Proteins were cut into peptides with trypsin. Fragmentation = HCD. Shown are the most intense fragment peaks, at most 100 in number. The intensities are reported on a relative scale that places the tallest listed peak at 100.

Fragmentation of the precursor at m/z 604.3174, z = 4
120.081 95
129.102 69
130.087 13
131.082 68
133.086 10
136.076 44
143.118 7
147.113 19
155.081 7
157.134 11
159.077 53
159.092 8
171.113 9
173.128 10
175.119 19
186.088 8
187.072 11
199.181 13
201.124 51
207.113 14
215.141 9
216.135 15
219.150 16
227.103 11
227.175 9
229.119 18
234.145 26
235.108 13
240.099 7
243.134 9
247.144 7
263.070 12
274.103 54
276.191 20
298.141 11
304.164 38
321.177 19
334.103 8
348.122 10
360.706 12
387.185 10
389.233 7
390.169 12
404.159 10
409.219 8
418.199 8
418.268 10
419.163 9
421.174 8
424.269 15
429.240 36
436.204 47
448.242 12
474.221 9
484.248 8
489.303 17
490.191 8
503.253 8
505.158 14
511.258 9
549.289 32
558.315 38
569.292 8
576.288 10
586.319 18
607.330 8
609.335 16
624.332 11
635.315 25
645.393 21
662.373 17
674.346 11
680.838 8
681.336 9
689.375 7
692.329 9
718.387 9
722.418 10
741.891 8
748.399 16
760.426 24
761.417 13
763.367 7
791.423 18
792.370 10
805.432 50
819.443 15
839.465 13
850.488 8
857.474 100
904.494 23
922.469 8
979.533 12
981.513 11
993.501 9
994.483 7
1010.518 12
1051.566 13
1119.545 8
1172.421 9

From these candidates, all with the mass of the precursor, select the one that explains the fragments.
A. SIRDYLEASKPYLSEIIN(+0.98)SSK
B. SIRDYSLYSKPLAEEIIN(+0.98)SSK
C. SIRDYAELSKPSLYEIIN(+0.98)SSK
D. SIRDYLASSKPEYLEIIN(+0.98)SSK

Result: D, SIRDYLASSKPEYLEIIN(+0.98)SSK. The counts of b and y ions that match are 10 for A, 9 for B, 11 for C and 13 for D.

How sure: 0.99
Fragment assignments: 129.102 (y1-18); 130.087 (y1-17); 136.076 (Y immonium); 147.113 (y1); 173.128 (a2); 201.124 (b2); 216.135 (y2-18); 234.145 (y2); 321.177 (y3); 390.169 (internal-PEY); 436.204 (y4); 503.253 (internal-PEYL); 549.289 (y5); 635.315 (b5); 662.373 (y6); 674.346 (b12(2+)); 748.399 (b6); 819.443 (b7); 904.494 (y8); 981.513 (b17-17(2+)); 993.501 (b9)